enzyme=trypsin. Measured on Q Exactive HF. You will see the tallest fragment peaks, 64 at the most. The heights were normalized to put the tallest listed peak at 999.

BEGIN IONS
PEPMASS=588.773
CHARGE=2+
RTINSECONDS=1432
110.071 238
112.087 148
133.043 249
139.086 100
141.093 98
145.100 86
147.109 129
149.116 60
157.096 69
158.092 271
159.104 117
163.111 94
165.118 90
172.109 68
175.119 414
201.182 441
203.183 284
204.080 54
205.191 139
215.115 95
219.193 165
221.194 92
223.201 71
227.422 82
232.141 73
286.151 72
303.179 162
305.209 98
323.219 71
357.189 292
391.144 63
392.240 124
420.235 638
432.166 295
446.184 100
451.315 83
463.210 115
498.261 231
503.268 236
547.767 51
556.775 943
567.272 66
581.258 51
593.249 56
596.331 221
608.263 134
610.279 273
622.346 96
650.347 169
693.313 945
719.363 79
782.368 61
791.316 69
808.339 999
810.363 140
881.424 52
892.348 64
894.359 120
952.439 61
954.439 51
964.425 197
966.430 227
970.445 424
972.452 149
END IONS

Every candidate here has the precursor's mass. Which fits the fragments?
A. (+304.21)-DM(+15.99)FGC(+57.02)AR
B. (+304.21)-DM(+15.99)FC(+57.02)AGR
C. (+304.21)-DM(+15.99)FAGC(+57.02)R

(+304.21)-DM(+15.99)FC(+57.02)AGR (B).

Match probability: 0.99
Peak identities:
- 175.119: y1+
- 232.141: y2+
- 303.179: y3+
- 463.210: y4+
- 610.279: y5+
- 420.235: b1+
- 567.272: b2+
- 158.092: y1-NH3+
- 215.115: y2-NH3+
- 286.151: y3-NH3+
- 446.184: y4-NH3+
- 593.249: y5-NH3+
- 693.313: y6-CH4SO+
- 650.347: b3-CH4SO+
- 392.240: a1+
- 556.775: parent-CH4SO++
- 112.087: immonium R-NH3
- 133.043: immonium C(cam)